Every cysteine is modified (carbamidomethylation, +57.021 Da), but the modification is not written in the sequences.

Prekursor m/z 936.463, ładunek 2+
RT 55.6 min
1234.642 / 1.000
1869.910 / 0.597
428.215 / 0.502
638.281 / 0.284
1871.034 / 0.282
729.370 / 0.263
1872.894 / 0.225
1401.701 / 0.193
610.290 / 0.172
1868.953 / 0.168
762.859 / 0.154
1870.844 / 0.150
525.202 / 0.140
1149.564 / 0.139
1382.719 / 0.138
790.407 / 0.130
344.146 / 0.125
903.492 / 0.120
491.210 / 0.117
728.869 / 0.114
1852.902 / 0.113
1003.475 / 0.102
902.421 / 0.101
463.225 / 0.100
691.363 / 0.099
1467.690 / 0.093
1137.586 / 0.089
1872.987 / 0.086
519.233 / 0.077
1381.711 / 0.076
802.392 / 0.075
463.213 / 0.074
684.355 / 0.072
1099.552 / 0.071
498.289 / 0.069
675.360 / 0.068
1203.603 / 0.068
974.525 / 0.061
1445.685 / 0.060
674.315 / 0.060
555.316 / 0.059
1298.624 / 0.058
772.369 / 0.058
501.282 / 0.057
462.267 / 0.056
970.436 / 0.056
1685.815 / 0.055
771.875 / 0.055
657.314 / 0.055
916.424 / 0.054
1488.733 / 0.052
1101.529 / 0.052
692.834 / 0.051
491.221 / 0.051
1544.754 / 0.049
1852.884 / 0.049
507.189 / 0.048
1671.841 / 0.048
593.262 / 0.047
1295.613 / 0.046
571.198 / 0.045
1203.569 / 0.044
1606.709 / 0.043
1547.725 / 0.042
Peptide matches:
1) LDDFFPYALNDVTVSR (prob. 0.99)
PTMs: none
Elemental formula: C86H126N20O27
Backbone bonds with an ion: 8 of 15
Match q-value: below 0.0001
Protein match: NAD kinase (nadK, A0A3M7TD93)
Taxon: Chryseobacterium nematophagum
Stretches of unproven order: L1-D3, N10-V12, T13-R16
Peak identities:
1234.642 / 1.000 y11
1869.910 / 0.597 ?
428.215 / 0.502 ?
638.281 / 0.284 b5
1871.034 / 0.282 ?
729.370 / 0.263 ?
1872.894 / 0.225 ?
1401.701 / 0.193 ?
610.290 / 0.172 a5
1868.953 / 0.168 ?
762.859 / 0.154 ?
1870.844 / 0.150 ?
525.202 / 0.140 ?
1149.564 / 0.139 ?
1382.719 / 0.138 ?
790.407 / 0.130 y7
344.146 / 0.125 b3
903.492 / 0.120 y8
491.210 / 0.117 b4
728.869 / 0.114 ?
1852.902 / 0.113 ?
1003.475 / 0.102 ?
902.421 / 0.101 ?
463.225 / 0.100 ?
691.363 / 0.099 y12(2+)
1467.690 / 0.093 ?
1137.586 / 0.089 y10
1872.987 / 0.086 ?
519.233 / 0.077 ?
1381.711 / 0.076 y12
802.392 / 0.075 ?
463.213 / 0.074 ?
684.355 / 0.072 ?
1099.552 / 0.071 ?
498.289 / 0.069 ?
675.360 / 0.068 ?
1203.603 / 0.068 ?
974.525 / 0.061 y9
1445.685 / 0.060 ?
674.315 / 0.060 int PYALND
555.316 / 0.059 ?
1298.624 / 0.058 ?
772.369 / 0.058 ?
501.282 / 0.057 ?
462.267 / 0.056 y4
970.436 / 0.056 ?
1685.815 / 0.055 ?
771.875 / 0.055 ?
657.314 / 0.055 ?
916.424 / 0.054 ?
1488.733 / 0.052 ?
1101.529 / 0.052 ?
692.834 / 0.051 ?
491.221 / 0.051 ?
1544.754 / 0.049 ?
1852.884 / 0.049 ?
507.189 / 0.048 ?
1671.841 / 0.048 ?
593.262 / 0.047 ?
1295.613 / 0.046 ?
571.198 / 0.045 ?
1203.569 / 0.044 ?
1606.709 / 0.043 ?
1547.725 / 0.042 ?

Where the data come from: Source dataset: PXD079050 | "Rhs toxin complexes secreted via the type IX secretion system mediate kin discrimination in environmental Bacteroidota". Sample origin: Chryseobacterium nematophagum. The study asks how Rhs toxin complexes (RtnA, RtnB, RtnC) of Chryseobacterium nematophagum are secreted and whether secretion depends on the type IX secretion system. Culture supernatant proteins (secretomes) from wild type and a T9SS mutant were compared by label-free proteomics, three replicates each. Sample details: material: culture supernatant (secreted proteins); time: overnight culture; extract: TCA precipitation. Digestion enzyme: trypsin. Tandem mass spectra were obtained on timsTOF HT.